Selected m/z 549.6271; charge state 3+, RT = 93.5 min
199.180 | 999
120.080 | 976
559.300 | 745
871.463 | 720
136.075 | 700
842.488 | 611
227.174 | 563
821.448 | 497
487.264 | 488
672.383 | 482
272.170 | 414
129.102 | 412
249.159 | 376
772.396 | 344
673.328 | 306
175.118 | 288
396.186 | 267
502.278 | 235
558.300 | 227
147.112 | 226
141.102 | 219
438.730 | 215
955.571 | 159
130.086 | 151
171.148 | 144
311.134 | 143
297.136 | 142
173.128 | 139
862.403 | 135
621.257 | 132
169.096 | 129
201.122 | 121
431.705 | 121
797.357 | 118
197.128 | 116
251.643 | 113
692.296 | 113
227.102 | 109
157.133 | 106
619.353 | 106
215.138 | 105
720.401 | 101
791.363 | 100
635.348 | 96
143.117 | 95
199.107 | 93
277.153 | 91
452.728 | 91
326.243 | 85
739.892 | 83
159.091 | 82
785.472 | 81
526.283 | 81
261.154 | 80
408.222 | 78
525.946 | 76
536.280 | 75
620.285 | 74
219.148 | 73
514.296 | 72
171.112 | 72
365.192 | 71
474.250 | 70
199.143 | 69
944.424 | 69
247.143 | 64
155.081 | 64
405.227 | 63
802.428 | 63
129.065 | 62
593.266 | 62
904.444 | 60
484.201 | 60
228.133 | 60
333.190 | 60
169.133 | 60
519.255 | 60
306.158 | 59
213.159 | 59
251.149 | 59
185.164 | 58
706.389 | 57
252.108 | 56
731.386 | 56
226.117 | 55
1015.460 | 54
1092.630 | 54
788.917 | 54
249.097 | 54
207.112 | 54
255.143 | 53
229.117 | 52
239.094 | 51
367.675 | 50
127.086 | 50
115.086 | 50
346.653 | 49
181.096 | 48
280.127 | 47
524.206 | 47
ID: APEEQHLGILGPVMR (confidence 0.99)
Modifications: none | Monoisotopic mass: 1645.8610 Da | Precursor mass error: -0.9 ppm | Matched intensity: 26% | Bond coverage: 12 of 14 | From protein: Hephaestin (CP, A0A671YT73) | Species: Sparus aurata | Measured neutral mass: 1645.859 Da | Residues the ladder does not order: E3-Q5
Peak assignments: 141.102 = a2 | 169.096 = b2 | 175.118 = y1 | 251.643 = y4++ | 280.127 = b3-H2O | 306.158 = y2 | 346.653 = b6++ | 405.227 = y3 | 431.705 = b8++ | 484.201 = internal-PEEQ | 502.278 = y4 | 524.206 = internal-EEQH | 525.946 = y14+++ | 526.283 = y14+++ isotope | 536.280 = b10-NH3++ | 559.300 = y5 | 621.257 = internal-PEEQH | 672.383 = y6 | 692.296 = b6 | 739.892 = y13++ | 785.472 = y7 | 842.488 = y8 | 862.403 = b8 | 955.571 = y9 | 1092.630 = y10

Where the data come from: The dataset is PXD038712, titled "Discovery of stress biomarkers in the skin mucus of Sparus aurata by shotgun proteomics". Sampled organism(s): Sparus aurata. Cleaved with trypsin. The data come from Q Exactive.